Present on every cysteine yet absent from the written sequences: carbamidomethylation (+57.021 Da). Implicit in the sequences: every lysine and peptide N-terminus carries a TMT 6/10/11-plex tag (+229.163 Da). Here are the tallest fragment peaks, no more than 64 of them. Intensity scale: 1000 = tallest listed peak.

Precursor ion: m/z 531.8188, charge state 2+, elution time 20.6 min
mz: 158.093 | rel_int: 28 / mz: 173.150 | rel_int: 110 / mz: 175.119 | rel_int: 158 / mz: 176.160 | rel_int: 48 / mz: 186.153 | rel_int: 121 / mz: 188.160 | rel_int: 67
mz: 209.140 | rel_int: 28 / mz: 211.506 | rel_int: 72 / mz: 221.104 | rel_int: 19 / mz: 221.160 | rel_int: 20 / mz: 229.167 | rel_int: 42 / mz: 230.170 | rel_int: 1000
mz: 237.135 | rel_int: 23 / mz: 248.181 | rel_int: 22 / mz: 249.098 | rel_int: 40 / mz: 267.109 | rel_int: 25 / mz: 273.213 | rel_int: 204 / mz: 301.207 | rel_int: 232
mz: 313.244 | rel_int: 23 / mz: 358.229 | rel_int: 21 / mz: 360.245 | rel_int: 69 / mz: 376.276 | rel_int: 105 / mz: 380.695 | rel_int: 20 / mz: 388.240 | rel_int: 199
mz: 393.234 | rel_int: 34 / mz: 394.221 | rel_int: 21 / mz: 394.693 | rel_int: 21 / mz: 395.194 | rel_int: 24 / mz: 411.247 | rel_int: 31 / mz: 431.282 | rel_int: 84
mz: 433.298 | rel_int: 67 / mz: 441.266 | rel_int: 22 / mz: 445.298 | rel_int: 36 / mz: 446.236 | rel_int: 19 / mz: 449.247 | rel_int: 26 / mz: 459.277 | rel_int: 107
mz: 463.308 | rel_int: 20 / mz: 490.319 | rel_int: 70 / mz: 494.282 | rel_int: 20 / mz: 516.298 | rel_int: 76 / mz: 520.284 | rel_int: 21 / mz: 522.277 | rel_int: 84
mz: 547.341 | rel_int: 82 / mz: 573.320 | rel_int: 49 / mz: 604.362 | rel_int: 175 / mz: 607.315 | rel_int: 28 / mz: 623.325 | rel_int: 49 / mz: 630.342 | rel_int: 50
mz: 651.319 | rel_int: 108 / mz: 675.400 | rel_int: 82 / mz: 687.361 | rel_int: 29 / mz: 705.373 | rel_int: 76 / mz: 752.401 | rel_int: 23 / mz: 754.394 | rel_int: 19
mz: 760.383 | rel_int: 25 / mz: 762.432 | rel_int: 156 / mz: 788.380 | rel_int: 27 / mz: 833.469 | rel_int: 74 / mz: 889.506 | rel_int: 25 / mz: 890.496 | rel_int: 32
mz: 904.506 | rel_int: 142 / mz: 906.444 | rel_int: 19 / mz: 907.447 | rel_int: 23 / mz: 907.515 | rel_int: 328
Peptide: ASAGGGGK, probability 99%
Mods: only the fixed ones | Explained intensity: 56% | Protein: Propionyl-CoA carboxylase alpha chain, mitochondrial (Pcca, Q91ZA3) | Protein positions: 216-223
Ion assignments:
* 230.170 = cleaved tag
* 273.213 = a1
* 301.207 = b1
* 360.245 = a2
* 376.276 = y1
* 388.240 = b2
* 431.282 = a3
* 433.298 = y2
* 441.266 = b3-H2O
* 459.277 = b3
* 490.319 = y3
* 516.298 = b4
* 547.341 = y4
* 573.320 = b5
* 604.362 = y5
* 630.342 = b6
* 675.400 = y6
* 687.361 = b7
* 762.432 = y7

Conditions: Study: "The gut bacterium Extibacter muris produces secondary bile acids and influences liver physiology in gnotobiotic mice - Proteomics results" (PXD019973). The sample was taken from Mus musculus. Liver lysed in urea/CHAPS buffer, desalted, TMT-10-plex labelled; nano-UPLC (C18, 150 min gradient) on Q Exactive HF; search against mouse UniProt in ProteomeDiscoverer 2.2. Sample details: material: liver. Digestion protease: trypsin. Acquisition was done on Q Exactive HF.